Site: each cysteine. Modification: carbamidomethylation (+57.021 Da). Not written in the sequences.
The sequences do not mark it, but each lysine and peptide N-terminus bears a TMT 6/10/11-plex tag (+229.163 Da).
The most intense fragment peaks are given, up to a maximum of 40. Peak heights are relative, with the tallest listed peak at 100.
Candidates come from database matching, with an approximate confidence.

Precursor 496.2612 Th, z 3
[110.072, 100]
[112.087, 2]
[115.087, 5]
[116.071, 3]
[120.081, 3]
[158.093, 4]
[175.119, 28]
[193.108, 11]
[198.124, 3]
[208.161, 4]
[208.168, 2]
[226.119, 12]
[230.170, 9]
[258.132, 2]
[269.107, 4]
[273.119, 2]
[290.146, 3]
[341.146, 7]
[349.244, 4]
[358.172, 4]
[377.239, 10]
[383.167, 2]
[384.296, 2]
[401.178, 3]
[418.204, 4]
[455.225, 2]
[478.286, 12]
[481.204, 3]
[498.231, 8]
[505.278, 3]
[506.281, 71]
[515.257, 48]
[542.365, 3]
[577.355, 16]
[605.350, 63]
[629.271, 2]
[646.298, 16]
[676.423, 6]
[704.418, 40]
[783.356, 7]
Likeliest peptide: FEVVHMPQDR
Match confidence: confident
Elemental formula: C63[13C]4H104N17[15N]O18S
Calculated mass: 1485.7601 Da
Mass error: +1.1 ppm
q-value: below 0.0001
Species: Homo sapiens
Order not fixed by the main ion series: none
Ions assigned: 110.072 = immonium H, 112.087 = immonium R-NH3, 120.081 = immonium F, 158.093 = y1-NH3, 175.119 = y1, 198.124 = internal PQ-CO, 226.119 = internal PQ, 230.170 = tag ion, 258.132 = y4++, 269.107 = internal HM, 273.119 = y2-NH3, 290.146 = y2, 341.146 = internal PQD, 349.244 = a1, 377.239 = b1, 401.178 = y3-NH3, 418.204 = y3, 478.286 = a2, 498.231 = y4-NH3, 506.281 = b2, 515.257 = y4, 577.355 = a3, 605.350 = b3, 629.271 = y5-NH3, 646.298 = y5, 676.423 = a4, 704.418 = b4, 783.356 = y6

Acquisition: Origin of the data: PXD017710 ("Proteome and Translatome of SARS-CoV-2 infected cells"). Sample origin: Homo sapiens. Conditions of this sample: run type: fraction series; material: cells; fraction: 4. Proteins were cut into peptides with trypsin. The fragmentation method was HCD, and the measurements were made on Q Exactive HF.